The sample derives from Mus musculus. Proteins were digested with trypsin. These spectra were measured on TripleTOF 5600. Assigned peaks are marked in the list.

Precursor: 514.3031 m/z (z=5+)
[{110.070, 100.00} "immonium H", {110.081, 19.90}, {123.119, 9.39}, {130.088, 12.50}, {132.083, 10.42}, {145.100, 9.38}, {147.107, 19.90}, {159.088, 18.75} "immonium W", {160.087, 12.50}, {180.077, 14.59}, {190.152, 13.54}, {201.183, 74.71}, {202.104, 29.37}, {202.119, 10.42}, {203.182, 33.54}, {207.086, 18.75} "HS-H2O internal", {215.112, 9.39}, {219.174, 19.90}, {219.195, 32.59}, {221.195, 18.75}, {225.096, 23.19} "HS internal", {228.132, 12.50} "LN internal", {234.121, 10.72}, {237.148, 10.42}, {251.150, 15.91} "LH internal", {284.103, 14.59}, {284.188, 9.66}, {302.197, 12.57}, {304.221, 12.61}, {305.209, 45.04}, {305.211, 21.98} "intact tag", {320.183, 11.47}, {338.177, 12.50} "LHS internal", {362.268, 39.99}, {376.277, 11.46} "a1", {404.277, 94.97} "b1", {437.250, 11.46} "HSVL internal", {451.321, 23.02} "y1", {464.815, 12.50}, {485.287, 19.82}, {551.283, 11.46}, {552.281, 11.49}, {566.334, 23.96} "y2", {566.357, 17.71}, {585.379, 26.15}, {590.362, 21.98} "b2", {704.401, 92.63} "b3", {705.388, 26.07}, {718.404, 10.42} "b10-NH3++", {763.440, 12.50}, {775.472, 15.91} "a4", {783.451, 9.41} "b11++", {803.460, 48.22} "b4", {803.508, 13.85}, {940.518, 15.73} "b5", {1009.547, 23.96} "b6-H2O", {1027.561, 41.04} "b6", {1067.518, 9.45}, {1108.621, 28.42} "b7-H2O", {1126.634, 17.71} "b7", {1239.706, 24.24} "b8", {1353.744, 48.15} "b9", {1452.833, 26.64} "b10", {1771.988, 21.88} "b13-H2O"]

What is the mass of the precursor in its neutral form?
The m/z less the proton mass (1.00728), all multiplied by 5, is 2566.479 Da.

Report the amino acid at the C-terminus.
Lysine, i.e. K.

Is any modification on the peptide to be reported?
Yes, the peptide carries an iTRAQ 8-plex tag on the N-terminus and an iTRAQ 8-plex tag on K17.

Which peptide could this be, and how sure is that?
[iTRAQ8plex]-VWNVHSVLNVLHSLVDK[iTRAQ8plex]
How sure: 0.99
Other possibilities: none found

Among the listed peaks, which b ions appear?
b1, b2, b3, b4, b5, b6, b7, b8, b9, b10 and b11.

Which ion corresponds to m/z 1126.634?
Identity of m/z 1126.634: b7 - the first 7 residues (VWNVHSV), charge 1+.